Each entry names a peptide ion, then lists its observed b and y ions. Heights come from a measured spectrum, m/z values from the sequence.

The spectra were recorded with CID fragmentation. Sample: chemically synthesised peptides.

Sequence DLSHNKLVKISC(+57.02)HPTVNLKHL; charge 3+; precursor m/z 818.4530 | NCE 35
  (255.674; 2) y4++
  (269.161; 158) y2
  (348.177; 4) b6++
  (397.256; 14) y3
  (453.209; 17) b4
  (454.253; 12) b8++
  (461.279; 21) y8++
  (510.340; 14) y4
  (518.301; 6) b9++
  (529.809; 15) y9++
  (567.252; 24) b5
  (609.824; 21) y10++
  (618.359; 29) b11++
  (624.383; 32) y5
  (653.340; 74) y11++
  (695.347; 41) b6
  (709.882; 28) y12++
  (723.451; 18) y6
  (766.904; 360) b13++
  (773.930; 73) y13++
  (808.431; 74) b7
  (823.464; 11) y14++
  (824.499; 1) y7
  (865.954; 13) b15++
  (880.006; 30) y15++
  (907.500; 51) b8
  (915.488; 46) b16++
  (921.552; 180) y8
  (944.053; 23) y16++
  (972.510; 69) b17++
  (1001.075; 42) y17++
  (1029.052; 219) b18++
  (1035.595; 75) b9
  (1058.611; 30) y9
  (1069.604; 18) y18++
  (1093.099; 1000) b19++
  (1148.679; 45) b10
  (1161.629; 4) b20++
  (1169.662; 1) y20++
  (1218.641; 11) y10
  (1235.711; 8) b11
  (1305.673; 25) y11
  (1395.741; 12) b12
  (1418.757; 5) y12
  (1532.800; 25) b13
  (1546.852; 4) y13

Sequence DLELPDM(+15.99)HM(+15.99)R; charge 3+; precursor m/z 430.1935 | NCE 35
  (161.581; 1) y2++
  (175.119; 21) y1
  (229.118; 227) b2
  (230.110; 31) y3++
  (303.628; 27) y4++
  (358.161; 91) b3
  (361.141; 18) y5++
  (409.668; 228) y6++
  (459.213; 6) y3
  (466.210; 479) y7++
  (471.245; 40) b4
  (484.213; 4) b8++
  (530.731; 1000) y8++
  (568.298; 3) b5
  (587.273; 30) y9++
  (606.249; 9) y4
  (683.325; 4) b6
  (721.276; 2) y5
  (818.328; 4) y6
  (931.412; 1) y7

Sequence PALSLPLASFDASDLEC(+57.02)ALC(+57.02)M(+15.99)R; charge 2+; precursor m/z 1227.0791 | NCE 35
  (369.213; 70) b4
  (482.185; 243) y3
  (482.297; 243) b5
  (579.350; 141) b6
  (595.269; 115) y4
  (666.306; 72) y5
  (671.283; 7) y11++
  (692.434; 122) b7
  (763.471; 163) b8
  (802.331; 32) y13++
  (826.337; 291) y6
  (845.847; 14) y14++
  (850.503; 54) b9
  (881.366; 30) y15++
  (955.379; 391) y7
  (986.434; 547) y17++
  (997.572; 71) b10
  (1042.976; 158) y18++
  (1068.464; 409) y8
  (1086.492; 71) y19++
  (1112.599; 482) b11
  (1143.034; 144) y20++
  (1178.553; 115) y21++
  (1183.490; 471) y9
  (1183.636; 471) b12
  (1270.522; 298) y10
  (1270.668; 298) b13
  (1341.560; 531) y11
  (1385.695; 185) b14
  (1456.587; 294) y12
  (1498.779; 89) b15
  (1603.655; 380) y13
  (1627.821; 250) b16
  (1690.687; 619) y14
  (1761.724; 237) y15
  (1787.852; 27) b17
  (1858.889; 18) b18
  (1874.808; 111) y16
  (1971.861; 1000) y17
  (1971.973; 1000) b19

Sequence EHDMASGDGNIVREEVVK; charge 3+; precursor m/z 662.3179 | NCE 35
  (246.181; 16) y2
  (267.109; 54) b2
  (302.171; 2) y5++
  (336.126; 5) b6++
  (345.250; 23) y3
  (380.222; 5) y6++
  (382.136; 31) b3
  (422.151; 1) b8++
  (450.661; 7) b9++
  (474.292; 22) y4
  (486.298; 25) y8++
  (507.683; 7) b10++
  (513.176; 37) b4
  (543.319; 9) y9++
  (564.225; 9) b11++
  (571.830; 406) y10++
  (584.213; 36) b5
  (603.335; 9) y5
  (613.759; 13) b12++
  (629.344; 51) y11++
  (657.854; 90) y12++
  (671.245; 5) b6
  (701.370; 699) y13++
  (728.267; 12) b7
  (736.889; 704) y14++
  (756.331; 16) b14++
  (759.436; 10) y6
  (802.409; 309) y15++
  (820.852; 17) b15++
  (843.294; 34) b8
  (858.504; 15) y7
  (859.923; 1000) y16++
  (870.386; 33) b16++
  (900.315; 2) b9
  (919.921; 71) b17++
  (928.452; 12) y17++
  (971.588; 8) y8
  (1014.358; 8) b10
  (1085.631; 2) y9
  (1127.442; 2) b11
  (1142.653; 10) y10
  (1257.680; 1) y11
  (1382.612; 1) b13
  (1401.733; 1) y13

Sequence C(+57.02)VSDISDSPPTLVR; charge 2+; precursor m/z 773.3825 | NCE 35
  (260.106; 82) b2
  (274.187; 72) y2
  (347.138; 77) b3
  (385.232; 90) y7++
  (387.271; 78) y3
  (462.165; 221) b4
  (486.261; 114) y9++
  (488.319; 33) y4
  (575.249; 225) b5
  (585.372; 139) y5
  (600.317; 119) y11++
  (662.281; 193) b6
  (682.425; 826) y6
  (693.367; 79) y13++
  (769.457; 9) y7
  (777.308; 4) b7
  (864.340; 228) b8
  (884.484; 213) y8
  (961.393; 44) b9
  (971.516; 1000) y9
  (1058.446; 114) b10
  (1084.600; 195) y10
  (1159.494; 78) b11
  (1199.627; 165) y11
  (1272.578; 52) b12
  (1286.659; 307) y12
  (1371.646; 189) b13

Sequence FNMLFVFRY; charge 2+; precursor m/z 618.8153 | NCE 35
  (182.081; 146) y1
  (262.119; 129) b2
  (338.182; 60) y2
  (366.197; 76) y5++
  (393.159; 47) b3
  (485.251; 79) y3
  (488.260; 196) y7++
  (506.243; 184) b4
  (528.278; 1000) b8++
  (545.281; 81) y8++
  (584.319; 121) y4
  (653.312; 14) b5
  (731.388; 35) y5
  (752.380; 42) b6
  (844.472; 29) y6
  (899.448; 39) b7
  (975.512; 254) y7
  (1055.550; 259) b8
  (1089.555; 52) y8